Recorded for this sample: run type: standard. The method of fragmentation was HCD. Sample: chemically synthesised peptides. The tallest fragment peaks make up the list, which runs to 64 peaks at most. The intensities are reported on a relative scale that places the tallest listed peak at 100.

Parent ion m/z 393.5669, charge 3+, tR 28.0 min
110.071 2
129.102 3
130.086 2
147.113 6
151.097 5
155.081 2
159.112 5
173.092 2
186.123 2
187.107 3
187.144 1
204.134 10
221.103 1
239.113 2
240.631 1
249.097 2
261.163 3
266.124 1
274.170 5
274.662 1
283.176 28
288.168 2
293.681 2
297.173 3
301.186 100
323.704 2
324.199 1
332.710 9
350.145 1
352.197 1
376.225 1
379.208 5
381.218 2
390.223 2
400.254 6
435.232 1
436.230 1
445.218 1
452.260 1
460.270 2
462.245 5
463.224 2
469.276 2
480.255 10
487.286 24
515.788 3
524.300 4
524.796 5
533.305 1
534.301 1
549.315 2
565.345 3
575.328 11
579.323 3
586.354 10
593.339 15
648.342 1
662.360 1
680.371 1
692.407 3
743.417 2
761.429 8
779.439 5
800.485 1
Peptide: LQHTLVSVPGK, probability 0.99
Modified residues: none; Formula: C53H91N15O15; Monoisotopic mass: 1177.6819 Da; Intensity explained: 85%; Measured neutral mass: 1177.679 Da
Marked peaks:
110.071 → Imm-H
129.102 → y1-H2O
130.086 → y1-NH3
147.113 → y1
151.097 → y3²⁺
155.081 → int(PG)
186.123 → y2-H2O
187.107 → y2-NH3
204.134 → y2
221.103 → int(HT-H2O)
239.113 → int(HT)
240.631 → b4²⁺
266.124 → int(QH)
283.176 → y3-H2O
288.168 → b5-H2O²⁺
293.681 → y6²⁺
297.173 → b5²⁺
301.186 → y3
352.197 → int(HTL)
379.208 → b3
381.218 → b7-H2O²⁺
390.223 → b7²⁺
400.254 → y4
452.260 → a4
460.270 → y9-H2O²⁺
462.245 → b4-H2O
463.224 → b4-NH3
469.276 → y9²⁺
480.255 → b4
487.286 → y5
524.300 → y10-H2O²⁺
524.796 → y10-NH3²⁺
533.305 → y10²⁺
565.345 → a5
575.328 → b5-H2O
586.354 → y6
593.339 → b5
692.407 → b6
761.429 → b7-H2O
779.439 → b7
800.485 → y8